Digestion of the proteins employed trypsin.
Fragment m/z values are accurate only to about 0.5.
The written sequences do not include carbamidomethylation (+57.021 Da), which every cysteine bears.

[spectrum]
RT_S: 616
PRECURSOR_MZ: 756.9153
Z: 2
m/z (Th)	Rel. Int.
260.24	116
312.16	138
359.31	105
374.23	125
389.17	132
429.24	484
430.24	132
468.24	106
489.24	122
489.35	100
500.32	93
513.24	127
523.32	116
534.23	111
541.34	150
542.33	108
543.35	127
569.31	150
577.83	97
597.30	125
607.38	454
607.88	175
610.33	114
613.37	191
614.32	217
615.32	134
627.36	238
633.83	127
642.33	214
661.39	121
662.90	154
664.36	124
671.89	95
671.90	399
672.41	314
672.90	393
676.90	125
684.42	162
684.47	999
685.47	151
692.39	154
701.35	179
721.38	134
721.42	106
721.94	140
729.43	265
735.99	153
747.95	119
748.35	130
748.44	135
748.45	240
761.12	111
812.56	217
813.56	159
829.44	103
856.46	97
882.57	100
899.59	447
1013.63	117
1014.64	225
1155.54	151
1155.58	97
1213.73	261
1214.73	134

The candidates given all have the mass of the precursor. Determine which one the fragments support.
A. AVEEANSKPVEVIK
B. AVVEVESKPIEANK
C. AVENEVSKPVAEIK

Choice A (AVEEANSKPVEVIK).

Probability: 99%
Assignments:
- y2, 260.24
- y3, 359.31
- b4, 429.24
- b4 isotope, 430.24
- b5, 500.32
- b6-17, 597.30
- y11^2+, 607.38
- b6, 614.32
- y12^2+, 671.90
- y6, 684.47
- y6 isotope, 685.47
- b7, 701.35
- y13^2+, 721.38
- parent-18^2+, 747.95
- y7, 812.56
- b8, 829.44
- y8-17, 882.57
- y8, 899.59
- y9, 1013.63
- y11, 1213.73
- y11 isotope, 1214.73